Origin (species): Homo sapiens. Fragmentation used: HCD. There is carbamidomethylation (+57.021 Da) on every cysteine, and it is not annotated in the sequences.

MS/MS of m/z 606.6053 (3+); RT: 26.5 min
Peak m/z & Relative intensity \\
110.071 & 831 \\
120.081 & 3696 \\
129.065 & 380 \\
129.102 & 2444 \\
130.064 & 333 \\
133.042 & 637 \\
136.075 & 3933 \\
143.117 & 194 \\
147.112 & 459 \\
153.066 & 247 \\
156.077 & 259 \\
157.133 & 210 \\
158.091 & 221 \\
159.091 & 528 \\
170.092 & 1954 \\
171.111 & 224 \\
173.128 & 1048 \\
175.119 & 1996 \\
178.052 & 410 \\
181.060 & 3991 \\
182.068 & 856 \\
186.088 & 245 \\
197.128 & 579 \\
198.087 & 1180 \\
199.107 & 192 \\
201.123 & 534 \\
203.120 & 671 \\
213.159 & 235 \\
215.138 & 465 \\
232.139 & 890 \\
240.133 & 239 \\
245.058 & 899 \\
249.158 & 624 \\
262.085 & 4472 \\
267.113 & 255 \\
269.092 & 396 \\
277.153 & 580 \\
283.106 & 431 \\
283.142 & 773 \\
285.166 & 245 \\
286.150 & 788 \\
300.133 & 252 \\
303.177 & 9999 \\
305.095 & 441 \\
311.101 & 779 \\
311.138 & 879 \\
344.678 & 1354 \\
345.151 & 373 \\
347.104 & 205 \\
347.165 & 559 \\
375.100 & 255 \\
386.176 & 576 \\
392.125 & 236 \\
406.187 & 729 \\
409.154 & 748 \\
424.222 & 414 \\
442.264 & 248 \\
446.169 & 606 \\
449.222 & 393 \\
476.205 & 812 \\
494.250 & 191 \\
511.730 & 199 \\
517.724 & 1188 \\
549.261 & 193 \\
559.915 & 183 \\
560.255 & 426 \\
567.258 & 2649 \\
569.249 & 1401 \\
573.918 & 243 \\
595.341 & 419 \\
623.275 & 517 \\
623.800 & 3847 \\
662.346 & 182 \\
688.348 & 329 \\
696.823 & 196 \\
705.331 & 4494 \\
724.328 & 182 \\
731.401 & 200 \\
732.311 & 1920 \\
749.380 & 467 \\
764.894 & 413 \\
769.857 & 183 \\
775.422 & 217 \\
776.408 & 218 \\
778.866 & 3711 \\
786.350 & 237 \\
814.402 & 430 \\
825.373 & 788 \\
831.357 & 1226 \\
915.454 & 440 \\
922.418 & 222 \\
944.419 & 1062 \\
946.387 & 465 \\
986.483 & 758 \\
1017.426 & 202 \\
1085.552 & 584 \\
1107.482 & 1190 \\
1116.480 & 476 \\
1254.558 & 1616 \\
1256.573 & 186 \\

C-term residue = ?
Arginine, written R.

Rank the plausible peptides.
NM(ox)FYIVACDNRDQR
ID confidence: 99%

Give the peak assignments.
175.119 y1, 303.177 y2, 688.348 y5, 344.678 y5(2+), 517.724 y8(2+), 567.258 y9(2+), 623.800 y10(2+), 705.331 y11(2+), 778.866 y12(2+), 262.085 b2, 409.154 b3, 158.091 y1-NH3, 285.166 y2-H2O, 286.150 y2-NH3, 786.350 y6-NH3, 1116.480 y9-NH3, 696.823 y11-NH3(2+), 769.857 y12-H2O(2+), 198.087 b2-CH4SO, 245.058 b2-NH3, 392.125 b3-NH3, 143.117 int VA-CO, 171.111 int VA, 213.159 int IV, 249.158 int YI-CO, 277.153 int YI, 283.142 int FY-CO, 311.138 int FY, 347.104 int ACD, 386.176 int DNR, 424.222 int FYI, 446.169 int VACD, 120.081 imm. F, 133.042 imm. C(cam), 136.075 imm. Y

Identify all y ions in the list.
y1, y2, y5, y8, y9, y10, y11 and y12.

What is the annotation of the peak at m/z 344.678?
The ion y5(2+) gives the peak at m/z 344.678; it corresponds to the last 5 residues (NRDQR), charge 2+.

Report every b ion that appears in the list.
b2 and b3.

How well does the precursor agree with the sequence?
A theoretical m/z of 606.6068 puts the error at -2.4 ppm.